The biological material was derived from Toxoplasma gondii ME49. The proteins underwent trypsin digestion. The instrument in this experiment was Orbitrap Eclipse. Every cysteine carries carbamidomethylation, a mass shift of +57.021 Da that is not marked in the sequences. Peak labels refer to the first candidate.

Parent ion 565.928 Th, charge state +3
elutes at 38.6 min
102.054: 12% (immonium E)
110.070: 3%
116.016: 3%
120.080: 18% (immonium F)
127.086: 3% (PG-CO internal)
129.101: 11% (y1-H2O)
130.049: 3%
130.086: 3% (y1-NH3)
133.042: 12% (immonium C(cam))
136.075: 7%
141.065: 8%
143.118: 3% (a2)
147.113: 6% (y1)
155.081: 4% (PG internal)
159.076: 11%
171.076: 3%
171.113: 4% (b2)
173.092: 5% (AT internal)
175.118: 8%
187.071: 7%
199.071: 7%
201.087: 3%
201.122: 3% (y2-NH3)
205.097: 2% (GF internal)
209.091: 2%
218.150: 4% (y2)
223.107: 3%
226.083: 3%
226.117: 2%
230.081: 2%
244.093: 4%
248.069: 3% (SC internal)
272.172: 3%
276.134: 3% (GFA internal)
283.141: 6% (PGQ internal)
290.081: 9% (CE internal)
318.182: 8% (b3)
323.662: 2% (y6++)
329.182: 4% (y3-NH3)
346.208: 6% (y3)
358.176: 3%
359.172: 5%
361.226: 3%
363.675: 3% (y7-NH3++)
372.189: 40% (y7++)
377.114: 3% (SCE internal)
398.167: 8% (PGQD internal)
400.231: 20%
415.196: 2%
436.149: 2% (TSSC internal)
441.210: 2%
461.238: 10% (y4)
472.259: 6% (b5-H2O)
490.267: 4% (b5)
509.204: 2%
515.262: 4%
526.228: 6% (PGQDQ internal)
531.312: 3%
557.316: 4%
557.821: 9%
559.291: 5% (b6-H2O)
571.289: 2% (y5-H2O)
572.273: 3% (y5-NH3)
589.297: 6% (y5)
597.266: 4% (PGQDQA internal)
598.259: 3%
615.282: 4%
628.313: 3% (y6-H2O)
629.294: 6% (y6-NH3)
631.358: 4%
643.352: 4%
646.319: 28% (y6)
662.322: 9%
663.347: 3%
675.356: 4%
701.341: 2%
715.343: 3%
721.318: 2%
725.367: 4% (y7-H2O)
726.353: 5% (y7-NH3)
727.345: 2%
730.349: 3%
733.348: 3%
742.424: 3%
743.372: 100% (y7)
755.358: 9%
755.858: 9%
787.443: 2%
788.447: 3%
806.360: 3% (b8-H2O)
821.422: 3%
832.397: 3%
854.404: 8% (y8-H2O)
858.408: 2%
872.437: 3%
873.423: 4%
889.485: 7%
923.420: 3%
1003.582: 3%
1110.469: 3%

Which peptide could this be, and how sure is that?
LGFATSSCEPGQDQAK
Reliability: 99%
Likely interfering peptide: GEGECCLFVKDPQR/3 at m/z 565.59, with 175.12 y1; 187.07 b2; 244.09 b3; 400.23 y3; 515.26 y4; 643.35 y5; 742.42 y6